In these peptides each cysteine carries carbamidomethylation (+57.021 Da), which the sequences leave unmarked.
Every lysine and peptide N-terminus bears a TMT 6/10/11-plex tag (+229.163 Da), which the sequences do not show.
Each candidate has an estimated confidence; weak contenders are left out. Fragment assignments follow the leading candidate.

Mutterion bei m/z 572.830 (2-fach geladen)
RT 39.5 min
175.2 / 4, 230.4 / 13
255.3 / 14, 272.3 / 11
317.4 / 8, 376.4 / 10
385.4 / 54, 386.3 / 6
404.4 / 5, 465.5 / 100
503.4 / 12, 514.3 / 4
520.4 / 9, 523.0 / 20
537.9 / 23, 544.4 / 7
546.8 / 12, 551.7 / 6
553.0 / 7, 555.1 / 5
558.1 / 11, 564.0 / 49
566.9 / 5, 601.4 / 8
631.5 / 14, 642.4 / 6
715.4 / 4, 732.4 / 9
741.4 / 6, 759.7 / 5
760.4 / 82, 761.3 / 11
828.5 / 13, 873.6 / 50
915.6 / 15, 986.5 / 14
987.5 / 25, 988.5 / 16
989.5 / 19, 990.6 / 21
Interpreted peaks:
175.2	y1 +R
272.3	y2 +P
385.4	y3 +I
514.3	y4 +E
642.4	y5 +Q
741.4	y6 +V
828.5	y7 +S
317.4	b1 +S
404.4	b2 +S
503.4	b3 +V
631.5	b4 +Q
760.4	b5 +E
873.6	b6 +I
255.3	y2-NH3
376.4	a2
564.0	precursor-H2O++
761.3	b5 13C
Ranked matches: {"SSVQEIPR": 0.99}
Modifications: only the fixed ones | Formula: C46[13C]4H86N13[15N]O16 | Theoretical neutral mass: 1143.6451 Da | Matched intensity: 49% | Bonds covered: 7 of 7 | Organism: Mus musculus

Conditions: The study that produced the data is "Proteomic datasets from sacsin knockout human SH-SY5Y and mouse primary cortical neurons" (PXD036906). Sample source (organism): Mus musculus. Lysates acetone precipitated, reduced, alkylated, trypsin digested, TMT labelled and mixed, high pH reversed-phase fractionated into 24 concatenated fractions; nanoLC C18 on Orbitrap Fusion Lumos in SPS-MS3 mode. Protease: trypsin. Which fragmentation method? CID. Expect fragment mass errors of up to 0.5 m/z.